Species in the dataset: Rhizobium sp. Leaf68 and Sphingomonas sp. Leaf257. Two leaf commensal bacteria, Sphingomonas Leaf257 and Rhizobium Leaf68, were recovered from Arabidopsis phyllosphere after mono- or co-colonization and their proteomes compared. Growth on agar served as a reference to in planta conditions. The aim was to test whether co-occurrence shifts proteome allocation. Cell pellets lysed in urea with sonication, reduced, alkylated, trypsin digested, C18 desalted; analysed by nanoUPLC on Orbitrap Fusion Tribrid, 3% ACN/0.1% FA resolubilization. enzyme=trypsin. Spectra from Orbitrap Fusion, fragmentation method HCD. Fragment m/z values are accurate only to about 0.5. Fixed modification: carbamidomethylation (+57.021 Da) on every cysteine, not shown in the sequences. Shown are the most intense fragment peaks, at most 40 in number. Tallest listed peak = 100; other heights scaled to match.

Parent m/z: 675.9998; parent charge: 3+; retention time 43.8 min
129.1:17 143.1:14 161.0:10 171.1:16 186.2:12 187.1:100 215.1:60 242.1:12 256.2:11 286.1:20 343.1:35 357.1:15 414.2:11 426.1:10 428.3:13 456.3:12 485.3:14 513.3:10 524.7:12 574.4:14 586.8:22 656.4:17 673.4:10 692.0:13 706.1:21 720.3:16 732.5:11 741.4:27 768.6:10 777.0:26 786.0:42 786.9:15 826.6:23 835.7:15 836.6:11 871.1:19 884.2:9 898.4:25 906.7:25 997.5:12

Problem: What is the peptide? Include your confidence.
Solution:
1. DVAGLGDRNPNEDVGKEVAA (99%)

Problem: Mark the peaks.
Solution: 161.0 = y2 +AA; 574.4 = y6; 673.4 = y7 +V; 786.0 = y15^2; 871.1 = y17^2 +GL; 906.7 = y18^2 +A; 215.1 = b2 +DV; 286.1 = b3 +A; 343.1 = b4 +G; 456.3 = b5 +L; 513.3 = b6 +G; 898.4 = b9 +DRN; 884.2 = b17^2; 143.1 = y2-H2O; 242.1 = y3-H2O; 656.4 = y7-NH3; 777.0 = y15-H2O^2; 187.1 = a2; 428.3 = a5; 485.3 = a6

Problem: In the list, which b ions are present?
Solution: b2, b3, b4, b5, b6, b9 and b17.

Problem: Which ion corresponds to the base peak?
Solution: The identity of the m/z 187.1 peak is a2: the first 2 residues (DV), charge 1+, minus CO.

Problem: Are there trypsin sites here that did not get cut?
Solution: The sequence shows 2: after R8 and K16.